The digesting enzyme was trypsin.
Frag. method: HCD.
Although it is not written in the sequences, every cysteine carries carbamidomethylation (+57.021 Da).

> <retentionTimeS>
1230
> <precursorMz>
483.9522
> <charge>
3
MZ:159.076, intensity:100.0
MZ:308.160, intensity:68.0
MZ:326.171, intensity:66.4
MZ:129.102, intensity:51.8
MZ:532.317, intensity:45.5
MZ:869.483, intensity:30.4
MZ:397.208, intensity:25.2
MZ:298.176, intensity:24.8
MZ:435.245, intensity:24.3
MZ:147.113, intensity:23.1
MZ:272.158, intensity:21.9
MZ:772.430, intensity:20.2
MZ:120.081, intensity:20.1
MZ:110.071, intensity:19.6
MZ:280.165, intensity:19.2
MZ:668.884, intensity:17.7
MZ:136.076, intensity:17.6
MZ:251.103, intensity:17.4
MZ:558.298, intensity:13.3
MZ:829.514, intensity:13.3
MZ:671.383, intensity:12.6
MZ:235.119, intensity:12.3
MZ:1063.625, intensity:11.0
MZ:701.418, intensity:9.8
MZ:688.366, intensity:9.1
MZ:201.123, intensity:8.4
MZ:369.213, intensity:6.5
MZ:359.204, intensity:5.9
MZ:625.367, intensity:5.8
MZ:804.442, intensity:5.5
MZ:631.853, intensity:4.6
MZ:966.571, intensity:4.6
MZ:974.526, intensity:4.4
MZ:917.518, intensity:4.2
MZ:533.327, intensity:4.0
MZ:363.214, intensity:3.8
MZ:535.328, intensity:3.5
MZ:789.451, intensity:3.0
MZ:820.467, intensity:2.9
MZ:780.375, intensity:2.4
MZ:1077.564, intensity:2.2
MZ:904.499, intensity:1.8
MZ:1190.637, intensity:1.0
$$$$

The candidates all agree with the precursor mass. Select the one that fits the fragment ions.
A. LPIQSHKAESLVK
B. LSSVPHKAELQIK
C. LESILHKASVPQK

The answer is B, LSSVPHKAELQIK.

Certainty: 99%
Labelled peaks:
ion	m/z
immonium H	110.07
y1-18	129.10
y1	147.11
b2	201.12
internal PHK	363.21
b4-18	369.21
y9(2+)	532.32
y11(2+)	625.37
y12(2+)	668.88
y6	701.42
b8	820.47
y7	829.51
y8	966.57
y9	1063.63